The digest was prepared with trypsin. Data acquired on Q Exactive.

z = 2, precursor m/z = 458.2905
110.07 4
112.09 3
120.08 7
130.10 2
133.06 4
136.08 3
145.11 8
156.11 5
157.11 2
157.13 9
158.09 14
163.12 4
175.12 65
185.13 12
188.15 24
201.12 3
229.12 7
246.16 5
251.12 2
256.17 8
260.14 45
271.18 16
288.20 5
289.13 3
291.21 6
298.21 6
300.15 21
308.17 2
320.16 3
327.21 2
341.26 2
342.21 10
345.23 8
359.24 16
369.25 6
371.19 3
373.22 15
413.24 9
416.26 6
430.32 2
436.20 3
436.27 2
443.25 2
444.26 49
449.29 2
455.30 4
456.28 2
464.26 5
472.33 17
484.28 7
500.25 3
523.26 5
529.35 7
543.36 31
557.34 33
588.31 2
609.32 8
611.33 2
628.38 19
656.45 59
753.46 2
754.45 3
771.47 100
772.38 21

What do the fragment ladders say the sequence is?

The precursor is at m/z 458.2905, its charge is 2+, and its neutral mass is 914.566 Da.

Reading from the C-terminal end, the y series starts at water plus a proton (19.018):
y1 175.12: +156.10 = R
y2 288.20: +113.08 = L/I
y3 359.24: +71.04 = A
y4 472.33: +113.09 = L/I
y5 543.36: +71.03 = A
y6 656.45: +113.09 = L/I
Subtracting the last y ion from MH+: 259.12 = D with the terminal +144.10

b series, read from the N-terminus, beginning at a proton (1.007):
b1 260.14: +259.13 = D with the terminal +144.10
b2 373.22: +113.08 = L/I
b3 444.26: +71.04 = A
b4 557.34: +113.08 = L/I
b5 628.38: +71.04 = A
Step from the last b ion to MH+ less water: 269.18 = possibly L/I + R

The peptide comes out as [iTRAQ4plex]-DLALAIR, calculated mass 914.567 Da. These steps cannot tell L from I.

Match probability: 98%
Fragment ions:
112.09	R-NH3 immonium
145.11	tag ion
157.11	y1-H2O+
157.13	internal-LA-CO
158.09	y1-NH3+
175.12	y1+
185.13	internal-LA
256.17	internal-ALA
260.14	b1+
271.18	y2-NH3+
288.20	y2+
298.21	internal-LAL
342.21	y3-NH3+
345.23	a2+
359.24	y3+
369.25	internal-LALA
373.22	b2+
416.26	a3+
444.26	b3+
449.29	precursor-H2O++
455.30	y4-NH3+
472.33	y4+
529.35	a4+
543.36	y5+
557.34	b4+
628.38	b5+
656.45	y6+